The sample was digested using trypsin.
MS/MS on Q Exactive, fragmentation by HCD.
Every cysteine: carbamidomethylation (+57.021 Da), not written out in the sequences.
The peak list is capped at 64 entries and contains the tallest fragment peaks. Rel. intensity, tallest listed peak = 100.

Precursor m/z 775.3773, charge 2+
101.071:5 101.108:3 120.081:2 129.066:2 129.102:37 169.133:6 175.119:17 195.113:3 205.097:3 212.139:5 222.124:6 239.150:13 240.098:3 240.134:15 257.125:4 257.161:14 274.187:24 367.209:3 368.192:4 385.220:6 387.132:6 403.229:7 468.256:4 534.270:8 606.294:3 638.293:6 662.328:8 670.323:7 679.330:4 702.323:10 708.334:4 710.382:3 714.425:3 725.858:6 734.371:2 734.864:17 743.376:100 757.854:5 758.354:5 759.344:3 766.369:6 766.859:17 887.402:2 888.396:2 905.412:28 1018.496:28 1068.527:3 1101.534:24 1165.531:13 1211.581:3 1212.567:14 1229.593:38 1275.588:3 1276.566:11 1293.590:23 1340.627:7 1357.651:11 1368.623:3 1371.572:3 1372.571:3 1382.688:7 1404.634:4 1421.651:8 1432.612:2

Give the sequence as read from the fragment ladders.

The uncharged mass of the precursor at m/z 775.3773 (2+) is 1548.740 Da.

Start at 19.018 (water plus a proton) and follow the y series from the C-terminus:
y1 175.119: +156.101 = R
y2 274.187: +99.068 = V
y3 403.229: +129.042 = E
y4 534.270: +131.041 = M
y5 662.328: +128.058 = Q
y7 905.412: +243.084 = a gap, perhaps D + Q, or E + N, or G + W
y8 1018.496: +113.084 = L/I
y9 1165.531: +147.035 = M(+15.99)
y10 1293.590: +128.059 = Q
y11 1421.651: +128.061 = Q
The whole peptide (MH+) lies 128.10 above the last y ion, matching K

b-ion series, N-terminus onward, starting at 1.007 (a proton):
b2 257.161: +256.154 = a gap, perhaps K + Q
b3 385.220: +128.059 = Q
b 1276.566: +891.346 = a gap that this step does not resolve
Beyond the last b ion, up to the whole peptide (MH+, less water): 255.17 = a gap, perhaps R + V

Together the steps give KQQM(+15.99)L[gap 243.084]QMEVR, with each open stretch written as its mass. Mass does not tell L from I, so L stands for either.

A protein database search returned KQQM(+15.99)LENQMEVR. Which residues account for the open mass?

The gap of 243.084 is EN, calculated 243.086.
Calculated mass 1548.739 Da; observed 1548.740 Da.

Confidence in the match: 0.99
Labelled peaks:
immonium Q	101.071
a1	101.108
y1	175.119
b2-H2O	239.150
b2-NH3	240.134
int. QQ	257.125
b2	257.161
y2	274.187
b3-H2O	367.209
b3-NH3	368.192
b3	385.220
y3	403.229
b4-CH4SO	468.256
y4	534.270
y10-H2O++	638.293
y5	662.328
y11-H2O++	702.323
b6-CH4SO	710.382
precursor-CH4SO++	743.376
y6-H2O	758.354
y6-NH3	759.344
precursor-H2O++	766.369
precursor-NH3++	766.859
y7-H2O	887.402
y7	905.412
y8	1018.496
y9-CH4SO	1101.534
y9	1165.531
b10-CH4SO	1212.567
y10-CH4SO	1229.593
y10-H2O	1275.588
b10	1276.566
y10	1293.590
y11-CH4SO	1357.651
y11-NH3	1404.634
y11	1421.651